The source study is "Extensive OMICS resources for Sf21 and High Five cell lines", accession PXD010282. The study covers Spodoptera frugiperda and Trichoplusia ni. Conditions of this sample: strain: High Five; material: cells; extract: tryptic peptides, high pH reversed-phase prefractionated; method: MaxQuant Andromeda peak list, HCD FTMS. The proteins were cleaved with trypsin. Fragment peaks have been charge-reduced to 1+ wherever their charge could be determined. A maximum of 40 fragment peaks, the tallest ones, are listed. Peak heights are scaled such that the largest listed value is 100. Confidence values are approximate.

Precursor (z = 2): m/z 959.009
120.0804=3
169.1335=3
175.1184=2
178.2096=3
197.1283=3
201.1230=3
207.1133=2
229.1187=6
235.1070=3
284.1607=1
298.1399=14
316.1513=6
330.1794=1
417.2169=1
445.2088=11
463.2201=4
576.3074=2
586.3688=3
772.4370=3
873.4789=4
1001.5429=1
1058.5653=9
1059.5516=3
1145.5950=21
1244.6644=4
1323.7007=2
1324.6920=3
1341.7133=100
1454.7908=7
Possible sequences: {"DLSFLPVSGQTGQ[Deamidated]GLLQR": 0.90}
Modified residues: deamidation on Q13 | Chemical formula: C84H137N23O28 | Calculated monoisotopic mass: 1916.0003 Da | Matched intensity: 97% | Cleavages seen: 12 of 17 | Order not shown by the fragments: D1-L2, G12-Q13, G14-Q17
Assignments:
- imm. F, 120.0804
- internal PV-CO, 169.1335
- y1, 175.1184
- internal PV, 197.1283
- a2, 201.1230
- internal SF-CO, 207.1133
- b2, 229.1187
- internal SF, 235.1070
- internal PVS, 284.1607
- b3-H2O, 298.1399
- b3, 316.1513
- b4-H2O, 445.2088
- b4, 463.2201
- b5, 576.3074
- y5, 586.3688
- b7, 772.4370
- y8, 873.4789
- y9, 1001.5429
- y10, 1058.5653
- b11, 1145.5950
- y12, 1244.6644
- y13-H2O, 1323.7007
- y13-NH3, 1324.6920
- y13, 1341.7133
- y14, 1454.7908